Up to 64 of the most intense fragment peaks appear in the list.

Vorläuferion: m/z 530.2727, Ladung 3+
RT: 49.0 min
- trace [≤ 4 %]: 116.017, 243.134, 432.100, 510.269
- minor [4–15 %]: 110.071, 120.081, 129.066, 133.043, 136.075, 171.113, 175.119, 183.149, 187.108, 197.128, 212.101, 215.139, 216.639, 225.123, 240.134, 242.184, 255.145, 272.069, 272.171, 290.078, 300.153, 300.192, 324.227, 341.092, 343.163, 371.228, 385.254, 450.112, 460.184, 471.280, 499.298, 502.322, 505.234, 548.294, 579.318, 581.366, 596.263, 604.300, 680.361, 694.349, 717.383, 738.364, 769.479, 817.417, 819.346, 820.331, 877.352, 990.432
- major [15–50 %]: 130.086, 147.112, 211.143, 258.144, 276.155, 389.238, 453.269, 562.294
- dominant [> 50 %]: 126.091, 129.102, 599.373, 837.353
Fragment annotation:
ion	m/z
imm K(ac)-NH3	126.091
y1-H2O	129.102
y1-NH3	130.086
imm C(cam)	133.043
y1	147.112
b2	242.184
y2-H2O	258.144
y2	276.155
y5²⁺	300.192
int. PLL	324.227
b3	371.228
y3	389.238
int. EC(+57.02)C(+57.02)-H2O	432.100
int. EC(+57.02)C(+57.02)	450.112
int. PLLE	453.269
int. C(+57.02)EK(+42.01)	460.184
y4	502.322
y5-H2O	581.366
y5	599.373
y11²⁺	738.364
y6	769.479
b6	820.331
b7	990.432
Possible identities:
  LKEC(+57.02)C(+57.02)EK(+42.01)PLLEK 90%
PTMs: carbamidomethylation on C4, carbamidomethylation on C5 and acetylation on K7 | Molecular formula: C68H117N17O22S2 | Precursor mass error: -2.4 ppm | Bonds covered: 9 of 11 | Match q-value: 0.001 | Protein: Albumin (ALB, P02768)

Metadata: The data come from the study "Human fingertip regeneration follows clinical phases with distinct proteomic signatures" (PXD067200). Source species: Homo sapiens. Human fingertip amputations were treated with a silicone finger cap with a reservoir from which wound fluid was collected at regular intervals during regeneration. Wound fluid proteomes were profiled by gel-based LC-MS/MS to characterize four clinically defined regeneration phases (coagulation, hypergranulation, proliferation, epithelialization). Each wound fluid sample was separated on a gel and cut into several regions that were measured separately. The sample: material: wound fluid; clinical group: fingertip amputation wound; treatment: silicone finger cap. Proteins were digested with trypsin. Instrument: Q Exactive HF.